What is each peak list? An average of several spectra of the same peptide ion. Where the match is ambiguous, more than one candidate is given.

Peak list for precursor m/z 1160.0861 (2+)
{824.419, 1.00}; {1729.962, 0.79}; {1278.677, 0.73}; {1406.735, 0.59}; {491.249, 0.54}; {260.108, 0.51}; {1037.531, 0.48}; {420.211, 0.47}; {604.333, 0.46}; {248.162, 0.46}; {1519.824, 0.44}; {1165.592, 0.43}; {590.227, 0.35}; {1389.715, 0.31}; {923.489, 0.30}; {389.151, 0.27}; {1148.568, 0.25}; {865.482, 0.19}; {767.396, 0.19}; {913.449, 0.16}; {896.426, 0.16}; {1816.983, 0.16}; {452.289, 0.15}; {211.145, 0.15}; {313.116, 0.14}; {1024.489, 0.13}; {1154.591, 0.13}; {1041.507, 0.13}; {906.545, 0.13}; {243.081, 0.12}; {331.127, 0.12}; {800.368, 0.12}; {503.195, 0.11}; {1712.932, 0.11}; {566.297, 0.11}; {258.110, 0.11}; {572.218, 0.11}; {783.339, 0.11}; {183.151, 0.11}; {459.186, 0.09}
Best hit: MQENSPLLQLQNVGYLAGDTK [confident, 99%]
PTMs: none; Molecular formula: C100H163N27O34S; Theoretical neutral mass: 2318.1576 Da; Intensity explained: 98%; Residues whose order the peaks leave open: M1-Q2, P6-L7, G18-D19, T20-K21
What each peak is:
183.151 → int PL-CO
211.145 → int PL
243.081 → b2-NH3
248.162 → y2
258.110 → int QE
260.108 → b2
313.116 → int ENS-H2O
331.127 → int ENS
389.151 → b3
420.211 → y4
452.289 → int PLLQ
459.186 → int QENS
491.249 → y5
503.195 → b4
572.218 → b5-H2O
590.227 → b5
604.333 → y6
767.396 → y7
783.339 → b7-NH3
800.368 → b7
824.419 → y8
865.482 → y16^2
896.426 → b8-NH3
913.449 → b8
923.489 → y9
1024.489 → b9-NH3
1037.531 → y10
1041.507 → b9
1148.568 → y11-NH3
1154.591 → b10
1165.592 → y11
1278.677 → y12
1389.715 → y13-NH3
1406.735 → y13
1519.824 → y14
1712.932 → y16-NH3
1729.962 → y16
1816.983 → y17

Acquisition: Derived from Escherichia coli. For these spectra the fragmentation method was HCD.